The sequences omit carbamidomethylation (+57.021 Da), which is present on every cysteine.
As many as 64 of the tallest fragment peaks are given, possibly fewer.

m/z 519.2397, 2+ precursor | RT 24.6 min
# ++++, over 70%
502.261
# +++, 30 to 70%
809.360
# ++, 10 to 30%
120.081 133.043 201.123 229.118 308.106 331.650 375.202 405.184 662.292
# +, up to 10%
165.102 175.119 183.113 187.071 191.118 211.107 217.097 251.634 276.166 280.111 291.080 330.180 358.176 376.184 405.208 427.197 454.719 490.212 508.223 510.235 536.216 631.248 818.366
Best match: EVFCPETR - 99%
Error: +0.1 ppm
Matched intensity: 88%
Cleavages seen: 7 of 7
Observed mass: 1036.465 Da
Identified fragments:
| m/z | ion |
|---|---|
| 120.081 | imm F |
| 133.043 | imm C(cam) |
| 175.119 | y(1) |
| 201.123 | a(2) |
| 211.107 | b(2)-H2O |
| 229.118 | b(2) |
| 251.634 | y(4)++ |
| 276.166 | y(2) |
| 280.111 | int. FC-CO |
| 308.106 | int. FC |
| 331.650 | y(5)++ |
| 358.176 | b(3)-H2O |
| 376.184 | b(3) |
| 405.184 | y(6)++ |
| 405.208 | y(3) |
| 454.719 | y(7)++ |
| 502.261 | y(4) |
| 508.223 | a(4) |
| 510.235 | prec-H2O++ |
| 536.216 | b(4) |
| 662.292 | y(5) |
| 809.360 | y(6) |

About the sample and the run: Fragmentation = HCD. The peptides are synthetic standards.